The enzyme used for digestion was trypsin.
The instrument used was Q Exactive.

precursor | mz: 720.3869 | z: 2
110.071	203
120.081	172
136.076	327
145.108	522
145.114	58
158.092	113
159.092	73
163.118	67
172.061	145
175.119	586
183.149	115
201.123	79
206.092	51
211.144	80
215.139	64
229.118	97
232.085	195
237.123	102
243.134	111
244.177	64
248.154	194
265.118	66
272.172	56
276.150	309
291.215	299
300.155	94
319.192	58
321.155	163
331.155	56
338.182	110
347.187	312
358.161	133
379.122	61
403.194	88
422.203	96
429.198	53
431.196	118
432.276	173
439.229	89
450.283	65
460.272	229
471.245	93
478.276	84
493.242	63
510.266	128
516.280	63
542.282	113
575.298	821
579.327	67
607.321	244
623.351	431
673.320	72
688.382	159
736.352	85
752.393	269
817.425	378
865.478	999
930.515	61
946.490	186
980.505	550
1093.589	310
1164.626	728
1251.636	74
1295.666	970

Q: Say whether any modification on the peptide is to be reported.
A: Yes, record an iTRAQ 4-plex tag on the N-terminus.

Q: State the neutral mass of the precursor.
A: The value is 1438.759 Da, the product of (m/z − 1.00728) and 2.

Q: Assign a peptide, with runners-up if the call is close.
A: [+144.1021]-MALDIEIATYR (very strong)

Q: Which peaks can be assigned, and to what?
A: 136.076: Y immonium, 145.108: tag ion, 158.092: y1-NH3+, 175.119: y1+, 201.123: int LD-CO, 215.139: int IE-CO, 229.118: int LD, 237.123: int TY-CO, 243.134: int IE, 248.154: a1+, 265.118: int TY, 276.150: b1+, 300.155: int ALD, 319.192: a2+, 321.155: y2-NH3+, 338.182: y2+, 347.187: b2+, 358.161: int DIE, 422.203: y3-NH3+, 432.276: a3+, 439.229: y3+, 460.272: b3+, 471.245: int LDIE, 493.242: y4-NH3+, 510.266: y4+, 575.298: b4+, 623.351: y5+, 688.382: b5+, 752.393: y6+, 817.425: b6+, 865.478: y7+, 930.515: b7+, 980.505: y8+, 1093.589: y9+, 1164.626: y10+

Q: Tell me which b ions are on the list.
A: b1, b2, b3, b4, b5, b6 and b7.

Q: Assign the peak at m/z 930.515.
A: m/z 930.515, ion b7+, the first 7 residues (MALDIEI), charge 1+.

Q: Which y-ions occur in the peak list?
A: y1, y2, y3, y4, y5, y6, y7, y8, y9 and y10.